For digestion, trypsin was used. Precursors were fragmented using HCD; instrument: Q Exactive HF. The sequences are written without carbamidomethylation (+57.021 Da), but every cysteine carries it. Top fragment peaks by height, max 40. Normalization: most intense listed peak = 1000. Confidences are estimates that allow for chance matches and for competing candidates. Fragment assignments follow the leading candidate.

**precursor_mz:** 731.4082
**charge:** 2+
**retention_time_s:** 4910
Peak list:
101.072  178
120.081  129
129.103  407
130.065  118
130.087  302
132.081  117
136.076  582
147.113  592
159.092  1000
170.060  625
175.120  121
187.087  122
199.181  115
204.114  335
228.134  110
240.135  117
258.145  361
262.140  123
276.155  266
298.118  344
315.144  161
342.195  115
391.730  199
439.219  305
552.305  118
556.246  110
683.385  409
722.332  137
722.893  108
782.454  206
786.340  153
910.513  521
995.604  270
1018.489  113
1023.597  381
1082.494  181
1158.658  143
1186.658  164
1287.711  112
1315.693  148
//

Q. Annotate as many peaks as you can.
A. 147.113 (y1) | 136.076 (immonium Y) | 910.513 (b8) | 683.385 (b6) | 129.103 (y1-H2O) | 1023.597 (b9) | 258.145 (y2-H2O) | 439.219 (y3) | 130.087 (y1-NH3) | 995.604 (a9) | 276.155 (y2) | 782.454 (b7) | 391.730 (b7++) | 101.072 (immonium Q) | 1186.658 (b10) | 1315.693 (b11) | 1158.658 (a10) | 552.305 (y4) | 342.195 (b6++) | 1287.711 (a11) | 228.134 (int VQ) | 722.893 (prec-NH3++)

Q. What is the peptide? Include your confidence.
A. RLANVEVQLYEK
Posterior probability: 99%